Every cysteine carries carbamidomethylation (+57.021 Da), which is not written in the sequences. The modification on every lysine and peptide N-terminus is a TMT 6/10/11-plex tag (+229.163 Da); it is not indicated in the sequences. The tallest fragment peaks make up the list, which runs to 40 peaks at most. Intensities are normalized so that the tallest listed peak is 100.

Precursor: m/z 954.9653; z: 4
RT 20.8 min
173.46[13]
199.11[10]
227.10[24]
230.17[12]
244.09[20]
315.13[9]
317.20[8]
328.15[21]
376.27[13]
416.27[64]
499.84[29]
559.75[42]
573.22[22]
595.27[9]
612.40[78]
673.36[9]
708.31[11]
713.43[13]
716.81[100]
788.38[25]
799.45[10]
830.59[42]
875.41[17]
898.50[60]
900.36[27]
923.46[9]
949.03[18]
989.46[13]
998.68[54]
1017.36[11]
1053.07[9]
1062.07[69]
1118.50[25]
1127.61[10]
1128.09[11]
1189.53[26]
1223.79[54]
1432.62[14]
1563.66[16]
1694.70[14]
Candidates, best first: {"SVPCDSNEANEMMPETPTGDSDPQPAPKK": "99%"}
Mods: only the fixed ones
Calculated mass: 3815.8261 Da
Matched intensity: 77%
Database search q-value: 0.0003
Protein's organism: Homo sapiens
Precursor neutral mass: 3815.832 Da
Annotated peaks: 199.11 (TP internal) | 227.10 (PE internal) | 230.17 (cleaved tag) | 244.09 (NE internal) | 315.13 (NEA internal) | 317.20 (b1) | 328.15 (PET internal) | 376.27 (y1) | 416.27 (b2) | 499.84 (y5++) | 573.22 (PTGDSD internal) | 612.40 (y7++) | 673.36 (b4) | 713.43 (y9++) | 788.38 (b5) | 799.45 (y11++) | 830.59 (y3) | 875.41 (b6) | 898.50 (y13++) | 949.03 (y14++) | 989.46 (b7) | 998.68 (y5) | 1053.07 (y16-H2O++) | 1062.07 (y16++) | 1118.50 (b8) | 1189.53 (b9) | 1223.79 (y7) | 1432.62 (b11) | 1563.66 (b12) | 1694.70 (b13)

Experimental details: The sample was taken from Homo sapiens. Sample conditions: material: sperm from semen; clinical group: normal. Digestion enzyme: trypsin. Precursors were fragmented using HCD; instrument: Orbitrap Fusion.